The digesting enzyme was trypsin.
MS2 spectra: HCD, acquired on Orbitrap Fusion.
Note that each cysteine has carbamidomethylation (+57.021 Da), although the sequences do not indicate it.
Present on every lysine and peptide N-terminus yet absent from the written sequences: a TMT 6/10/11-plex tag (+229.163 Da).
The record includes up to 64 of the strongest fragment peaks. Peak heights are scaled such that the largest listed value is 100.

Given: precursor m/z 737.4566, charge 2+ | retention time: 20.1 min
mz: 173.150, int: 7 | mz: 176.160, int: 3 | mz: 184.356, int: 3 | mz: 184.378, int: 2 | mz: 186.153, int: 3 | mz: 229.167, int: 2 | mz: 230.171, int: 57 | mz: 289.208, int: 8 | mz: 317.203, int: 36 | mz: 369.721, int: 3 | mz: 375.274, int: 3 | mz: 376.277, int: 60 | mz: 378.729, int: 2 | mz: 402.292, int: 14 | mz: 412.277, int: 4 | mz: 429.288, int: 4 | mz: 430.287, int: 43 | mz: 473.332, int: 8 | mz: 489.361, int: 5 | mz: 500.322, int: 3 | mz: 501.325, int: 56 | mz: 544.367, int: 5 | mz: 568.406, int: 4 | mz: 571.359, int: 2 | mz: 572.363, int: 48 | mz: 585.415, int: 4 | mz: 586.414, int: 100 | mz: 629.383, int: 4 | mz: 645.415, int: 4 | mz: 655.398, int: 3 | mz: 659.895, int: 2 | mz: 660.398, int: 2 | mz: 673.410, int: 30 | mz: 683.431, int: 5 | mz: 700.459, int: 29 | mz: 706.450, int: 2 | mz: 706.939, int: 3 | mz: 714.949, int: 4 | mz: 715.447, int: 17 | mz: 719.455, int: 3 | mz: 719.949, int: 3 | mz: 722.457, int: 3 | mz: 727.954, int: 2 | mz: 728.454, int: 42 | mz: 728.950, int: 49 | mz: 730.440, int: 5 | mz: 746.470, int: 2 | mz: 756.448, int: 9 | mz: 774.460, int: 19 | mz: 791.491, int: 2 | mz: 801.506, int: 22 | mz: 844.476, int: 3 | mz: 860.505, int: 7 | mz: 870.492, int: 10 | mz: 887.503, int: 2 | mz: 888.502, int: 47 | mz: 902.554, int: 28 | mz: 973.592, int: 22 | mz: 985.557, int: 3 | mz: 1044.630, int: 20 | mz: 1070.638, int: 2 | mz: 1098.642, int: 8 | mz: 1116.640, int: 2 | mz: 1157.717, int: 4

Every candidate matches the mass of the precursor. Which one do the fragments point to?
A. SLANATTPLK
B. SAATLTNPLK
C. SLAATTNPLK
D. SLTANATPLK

C.

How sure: confident, 99%
Annotation: 376.277: y1; 489.361: y2; 586.414: y3; 700.459: y4; 801.506: y5; 902.554: y6; 973.592: y7; 1044.630: y8; 1157.717: y9; 317.203: b1; 430.287: b2; 501.325: b3; 572.363: b4; 673.410: b5; 774.460: b6; 888.502: b7; 985.557: b8; 1098.642: b9; 568.406: y3-H2O; 683.431: y4-NH3; 412.277: b2-H2O; 655.398: b5-H2O; 756.448: b6-H2O; 870.492: b7-H2O; 289.208: a1; 402.292: a2; 473.332: a3; 544.367: a4; 645.415: a5; 860.505: a7; 1070.638: a9; 728.454: precursor-H2O 2+; 728.950: precursor-NH3 2+; 230.171: whole tag